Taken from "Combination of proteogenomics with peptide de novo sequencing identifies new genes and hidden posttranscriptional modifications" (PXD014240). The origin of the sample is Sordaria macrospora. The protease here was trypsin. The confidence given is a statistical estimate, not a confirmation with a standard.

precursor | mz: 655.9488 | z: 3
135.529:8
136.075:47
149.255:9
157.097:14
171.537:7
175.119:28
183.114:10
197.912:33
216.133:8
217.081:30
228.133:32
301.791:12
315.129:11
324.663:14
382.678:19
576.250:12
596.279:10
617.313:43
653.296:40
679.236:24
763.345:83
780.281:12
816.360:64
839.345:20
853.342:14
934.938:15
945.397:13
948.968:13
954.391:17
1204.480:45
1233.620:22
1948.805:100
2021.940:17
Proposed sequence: RYGRDDEEEYGGGGYSR (prob. 0.90)
Modified residues: none; Elemental formula: C81H116N26O32; Calculated monoisotopic mass: 1964.8249 Da; Mass error: -0.2 ppm; Protein: Uncharacterized protein (SMACR_02856, A0A8S8ZPR3); Location: 728-744; Measured neutral mass: 1964.825 Da; Order taken from the database: R1-D5, G12-S16
Fragment matches: 763.345 (b6), 816.360 (y8), 136.075 (Imm-Y), 653.296 (y7), 175.119 (y1), 324.663 (b5(2+)), 945.397 (y9), 596.279 (y6)